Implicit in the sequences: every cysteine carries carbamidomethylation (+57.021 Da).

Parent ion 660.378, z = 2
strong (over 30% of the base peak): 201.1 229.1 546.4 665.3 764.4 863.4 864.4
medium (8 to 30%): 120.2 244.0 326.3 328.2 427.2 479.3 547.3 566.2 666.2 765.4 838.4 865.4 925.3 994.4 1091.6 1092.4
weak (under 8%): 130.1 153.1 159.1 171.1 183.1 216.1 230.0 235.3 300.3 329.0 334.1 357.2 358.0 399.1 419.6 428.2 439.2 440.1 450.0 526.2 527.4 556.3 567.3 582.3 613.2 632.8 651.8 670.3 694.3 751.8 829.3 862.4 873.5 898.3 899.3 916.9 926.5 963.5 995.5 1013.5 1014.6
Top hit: EVPMVVVSPVGAK(+8.01) (99%)
Modified residues: a heavy SILAC label on K13; Formula: C53[13C]6H102N12[15N]2O17S; Theoretical neutral mass: 1318.7410 Da; Cleavages seen: 7 of 12; Protein match: Ribosome-binding protein 1 (RRBP1, A0A0B8RVJ1); Observed mass: 1318.741 Da
Fragment annotation: y11²⁺ (546.4) | y9 (863.4) | y8 (764.4) | a2 (201.1) | b2 (229.1) | y7 (665.3) | y9+i (864.4) | y8+i (765.4) | y11 (1091.6) | y6 (566.2) | y10 (994.4) | y11+i (1092.4) | y5 (479.3) | y7+i (666.2) | y10+i (995.5) | y6+i (567.3) | b4-H2O (439.2) | b5 (556.3)

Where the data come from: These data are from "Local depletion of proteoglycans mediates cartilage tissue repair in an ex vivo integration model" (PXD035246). The sample was obtained from Sus scrofa domesticus. Sample details: material: articular cartilage explant; medium: SILAC DMEM with 10% dialyzed FBS, heavy arginine and lysine. The digest was prepared with trypsin. The instrument in this experiment was Orbitrap Fusion Lumos; ions were fragmented by HCD. Fragments were measured at unit resolution, so match them within 0.5 m/z.